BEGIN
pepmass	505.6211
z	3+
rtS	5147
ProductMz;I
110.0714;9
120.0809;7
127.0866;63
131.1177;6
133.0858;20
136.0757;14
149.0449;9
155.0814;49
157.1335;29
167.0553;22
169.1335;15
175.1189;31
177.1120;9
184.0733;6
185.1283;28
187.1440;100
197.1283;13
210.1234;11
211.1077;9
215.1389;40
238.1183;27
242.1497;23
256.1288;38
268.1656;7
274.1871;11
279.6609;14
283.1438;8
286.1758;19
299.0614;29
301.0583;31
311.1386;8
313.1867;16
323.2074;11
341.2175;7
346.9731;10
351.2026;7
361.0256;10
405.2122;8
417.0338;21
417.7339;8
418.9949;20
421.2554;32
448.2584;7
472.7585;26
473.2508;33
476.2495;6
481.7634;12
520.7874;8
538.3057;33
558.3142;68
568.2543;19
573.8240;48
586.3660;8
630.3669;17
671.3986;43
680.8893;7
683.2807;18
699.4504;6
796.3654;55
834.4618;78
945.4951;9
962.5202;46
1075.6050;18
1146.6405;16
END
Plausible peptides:
1) GPTLALQYLHFVR: firm
Modifications: none | Calculated mass: 1513.8405 Da | Precursor mass error: +0.6 ppm | Share of listed intensity explained: 72% | Backbone bonds with an ion: 11 of 12 | Order not shown by the fragments: G1-P2
Peak identities: 187.1440 internal TL-CO; 834.4618 y6; 558.3142 y4; 127.0866 a2; 155.0814 b2; 573.8240 y9²⁺; 962.5202 y7; 671.3986 y5; 215.1389 internal TL; 256.1288 b3; 473.2508 y7-NH3²⁺; 538.3057 y8²⁺; 421.2554 y3; 175.1189 y1; 157.1335 internal LA-CO; 185.1283 internal LA; 238.1183 b3-H2O; 242.1497 internal LQ; 286.1758 internal TLA; 1075.6050 y8; 630.3669 y10²⁺; 313.1867 internal ALQ; 1146.6405 y9; 136.0757 imm. Y; 279.6609 y4²⁺; 197.1283 internal TL-H2O; 481.7634 y7²⁺; 274.1871 y2; 945.4951 y7-NH3; 110.0714 imm. H; 417.7339 y6²⁺; 405.2122 internal LQY; 351.2026 b4-H2O; 120.0809 imm. F; 680.8893 y11²⁺; 268.1656 internal TLA-H2O; 476.2495 internal ALQY

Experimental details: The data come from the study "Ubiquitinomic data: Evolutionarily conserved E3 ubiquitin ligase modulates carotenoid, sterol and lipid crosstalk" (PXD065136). The biological source of the sample is Phaffia rhodozyma. Proteins were extracted from 12 h cultures in urea buffer, alkylated with iodoacetamide, digested with trypsin and desalted on C18. K-ε-GG peptides were enriched by antibody. Analysis used nanoLC C18 on a Q Exactive HF-X in positive mode, DDA top20 with HCD. Conditions of this sample: strain: CBS 6938; material: cells; time: 12 h culture; extract: K-ε-GG ubiquitin remnant peptide enrichment. The proteins were cleaved with trypsin. Recorded with HCD fragmentation (instrument: Q Exactive HF-X).